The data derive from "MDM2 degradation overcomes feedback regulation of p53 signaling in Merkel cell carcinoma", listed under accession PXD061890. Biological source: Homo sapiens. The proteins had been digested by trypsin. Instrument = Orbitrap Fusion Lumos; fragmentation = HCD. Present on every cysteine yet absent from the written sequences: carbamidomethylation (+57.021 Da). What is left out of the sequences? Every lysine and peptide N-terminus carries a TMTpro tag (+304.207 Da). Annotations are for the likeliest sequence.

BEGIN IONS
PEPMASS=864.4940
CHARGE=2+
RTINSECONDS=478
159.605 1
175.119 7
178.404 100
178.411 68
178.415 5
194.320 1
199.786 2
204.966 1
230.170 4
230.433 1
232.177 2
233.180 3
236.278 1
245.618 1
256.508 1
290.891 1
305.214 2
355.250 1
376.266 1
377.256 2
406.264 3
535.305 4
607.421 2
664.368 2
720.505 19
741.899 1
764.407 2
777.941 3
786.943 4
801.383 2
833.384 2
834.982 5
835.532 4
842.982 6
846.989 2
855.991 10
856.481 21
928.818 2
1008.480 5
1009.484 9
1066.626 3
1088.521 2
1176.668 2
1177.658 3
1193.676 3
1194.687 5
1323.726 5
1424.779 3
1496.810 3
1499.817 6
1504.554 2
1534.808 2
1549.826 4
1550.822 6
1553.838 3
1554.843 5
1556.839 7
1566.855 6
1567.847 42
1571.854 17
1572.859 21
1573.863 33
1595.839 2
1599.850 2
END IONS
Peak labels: 720.505 is y3, 175.119 is y1, 1008.480 is b6, 835.532 is y4, 535.305 is b2, 406.264 is b1, 1193.676 is y7, 305.214 is cleaved tag, 607.421 is y2, 764.407 is b4
Putative IDs: {"TEQTEDLKR": "very likely"}
PTMs: only the fixed ones
Formula: C61[13C]14H128N16[15N]4O25
Monoisotopic mass: 1726.9711 Da
Mass error: +1.4 ppm
Matched intensity: 10%
Protein match: Serine/threonine-protein phosphatase CPPED1 (CPPED1, Q9BRF8)
Position in protein: 102-110
Taxon: Homo sapiens
Precursor neutral mass: 1726.973 Da
Stretches of unproven order: Q3-T4